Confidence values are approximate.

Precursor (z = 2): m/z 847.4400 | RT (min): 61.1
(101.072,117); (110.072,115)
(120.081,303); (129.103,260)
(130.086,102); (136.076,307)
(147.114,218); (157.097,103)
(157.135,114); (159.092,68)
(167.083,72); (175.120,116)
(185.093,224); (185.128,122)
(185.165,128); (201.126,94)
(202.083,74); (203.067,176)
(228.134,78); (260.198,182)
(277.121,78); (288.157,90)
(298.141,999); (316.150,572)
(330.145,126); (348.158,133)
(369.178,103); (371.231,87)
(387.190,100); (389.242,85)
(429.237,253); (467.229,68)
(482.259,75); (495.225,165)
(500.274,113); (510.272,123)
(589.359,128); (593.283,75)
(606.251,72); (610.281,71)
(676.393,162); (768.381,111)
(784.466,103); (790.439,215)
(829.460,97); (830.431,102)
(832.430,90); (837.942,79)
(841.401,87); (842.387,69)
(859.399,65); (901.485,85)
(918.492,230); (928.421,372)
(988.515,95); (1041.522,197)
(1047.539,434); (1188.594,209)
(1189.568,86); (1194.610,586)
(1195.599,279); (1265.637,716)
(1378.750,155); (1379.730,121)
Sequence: DSIIAFEQNSSLEIK - very high, 99%
Modified residues: none | Elemental formula: C74H120N18O27 | Error: +5.0 ppm | Matched intensity: 61% | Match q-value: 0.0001 | Protein: Altered inheritance of mitochondria protein 24, mitochondrial (AIM24, P47127) | Organism: Saccharomyces cerevisiae | Measured neutral mass: 1692.865 Da | Order not fixed by the main ion series: D1-S2, S11-L12
Ions assigned: {"b3-H2O": 298.141, "y11": 1265.637, "y10": 1194.610, "b3": 316.150, "y9": 1047.539, "imm. F": 120.081, "y1-H2O": 129.103, "b4": 429.237, "y8": 918.492, "y1": 147.114, "y7": 790.439, "y2": 260.198, "b2": 203.067, "y6": 676.393, "int AFE": 348.158, "y5": 589.359, "int QNS": 330.145, "int IA": 185.128, "imm. Q": 101.072, "int IA-CO": 157.135, "b5": 500.274, "y1-NH3": 130.086, "int SI": 201.126, "a3": 288.157, "y3-H2O": 371.231, "y3": 389.242, "int FE": 277.121, "b5-H2O": 482.259, "int NS": 202.083}

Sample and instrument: This one is from Saccharomyces cerevisiae. The study screens AMPylated (and phosphorylated) proteins in yeast mitochondria from wild-type cells and cells lacking the SelO-family AMPylase Fmp40. Percoll-purified mitochondria from both strains were analysed label-free, alongside Trx3-myc pull-downs from both backgrounds. A role for Atp16 serine 29 modification in ATP synthase coupling was then tested with point mutants. Percoll-gradient purified mitochondria from YPGlyA-grown cells, guanidine lysis, acetone precipitation, tryptic digestion; Evosep One with Orbitrap Exploris 480, DDA positive mode; searches include phosphoadenosine (HKSTY) and phosphorylation variable modifications. Conditions of this sample: material: mitochondria; genotype: fmp40 deletion; method: Orbitrap Exploris 480, DDA positive mode. The peptides result from digestion with trypsin. Fragment ions were generated by HCD.